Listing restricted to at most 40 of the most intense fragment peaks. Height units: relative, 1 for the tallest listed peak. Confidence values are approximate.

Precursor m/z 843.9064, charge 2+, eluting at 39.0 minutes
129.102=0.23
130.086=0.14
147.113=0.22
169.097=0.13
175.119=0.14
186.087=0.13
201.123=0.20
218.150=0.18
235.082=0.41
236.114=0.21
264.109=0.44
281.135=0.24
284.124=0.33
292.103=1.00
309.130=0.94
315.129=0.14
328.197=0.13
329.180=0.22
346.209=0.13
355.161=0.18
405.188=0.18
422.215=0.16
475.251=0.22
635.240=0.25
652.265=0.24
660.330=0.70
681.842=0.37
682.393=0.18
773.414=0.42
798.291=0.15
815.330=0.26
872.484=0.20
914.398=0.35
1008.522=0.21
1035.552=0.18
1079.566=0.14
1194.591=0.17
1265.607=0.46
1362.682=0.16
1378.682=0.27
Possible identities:
  [Carbamidomethyl]-NHLDDYVIGQEQAK, 0.45
  NH[Carbamidomethyl]LDDYVIGQEQAK, 0.25
Too few site-determining ions to place the modification firmly.
Precursor neutral mass: 1685.798 Da
Marked peaks (first sequence): 129.102 y1-H2O, 130.086 y1-NH3, 147.113 y1, 186.087 internal-GQ, 201.123 y2-NH3, 218.150 y2, 281.135 a2, 292.103 b2-NH3, 309.130 b2, 315.129 internal-GQE, 328.197 y3-H2O, 329.180 y3-NH3, 346.209 y3, 405.188 b3-NH3, 422.215 b3, 475.251 y4, 635.240 b5-NH3, 652.265 b5, 660.330 y6, 773.414 y7, 815.330 b6, 872.484 y8, 914.398 b7, 1035.552 y9, 1265.607 y11, 1378.682 y12

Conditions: The sample derives from Escherichia coli. Protease for the digest: trypsin. Spectra were acquired by HCD fragmentation; the instrument was Q Exactive.